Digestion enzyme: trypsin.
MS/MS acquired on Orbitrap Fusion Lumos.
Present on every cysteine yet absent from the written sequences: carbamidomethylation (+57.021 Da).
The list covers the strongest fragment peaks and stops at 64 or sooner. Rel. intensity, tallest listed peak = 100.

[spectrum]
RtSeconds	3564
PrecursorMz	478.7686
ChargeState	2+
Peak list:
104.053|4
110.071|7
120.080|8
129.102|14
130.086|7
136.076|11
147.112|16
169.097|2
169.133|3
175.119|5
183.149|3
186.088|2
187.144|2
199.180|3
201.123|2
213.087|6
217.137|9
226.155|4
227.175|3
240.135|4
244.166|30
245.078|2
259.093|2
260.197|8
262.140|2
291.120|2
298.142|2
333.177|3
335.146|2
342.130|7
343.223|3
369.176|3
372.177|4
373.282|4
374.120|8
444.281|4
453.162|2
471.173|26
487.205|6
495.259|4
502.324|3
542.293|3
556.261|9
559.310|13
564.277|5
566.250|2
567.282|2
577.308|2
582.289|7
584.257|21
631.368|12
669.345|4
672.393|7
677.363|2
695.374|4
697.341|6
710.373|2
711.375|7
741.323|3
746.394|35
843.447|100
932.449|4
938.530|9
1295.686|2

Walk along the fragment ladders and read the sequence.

In neutral form, the 2+ precursor at m/z 478.7686 has a mass of 955.523 Da.

y series | from C-terminus | start H2O + H+ (19.018):
y1 147.112: +128.094 = K
y2 260.197: +113.085 = L/I
y3 373.282: +113.085 = L/I
y4 502.324: +129.042 = E
y5 631.368: +129.044 = E
y6 746.394: +115.026 = D
y7 843.447: +97.053 = P
Taking the last y ion from MH+ leaves 113.08 = L/I

From a start of one proton (1.007), the b ions read from the N-terminal end:
b ion 584.257: +583.250 = a gap that this step does not resolve
b ion 697.341: +113.084 = L/I
Gap from the last b ion to MH+ - H2O: 241.18 = a gap (could be K + L/I, in either order)

Spectrum assigned to IPDEEILK (calc. 955.523 Da). These steps cannot tell L from I.

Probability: 99%
Peak identities:
129.102  y1-H2O
130.086  y1-NH3
147.112  y1
183.149  a2
199.180  int(IL-CO)
213.087  int(PD)
227.175  int(IL)
245.078  int(DE)
259.093  int(EE)
260.197  y2
342.130  int(PDE)
372.177  int(EEI)
373.282  y3
374.120  int(DEE)
471.173  int(PDEE)
487.205  int(DEEI)
502.324  y4
556.261  a5
566.250  b5-H2O
584.257  b5
631.368  y5
669.345  a6
697.341  b6
746.394  y6
843.447  y7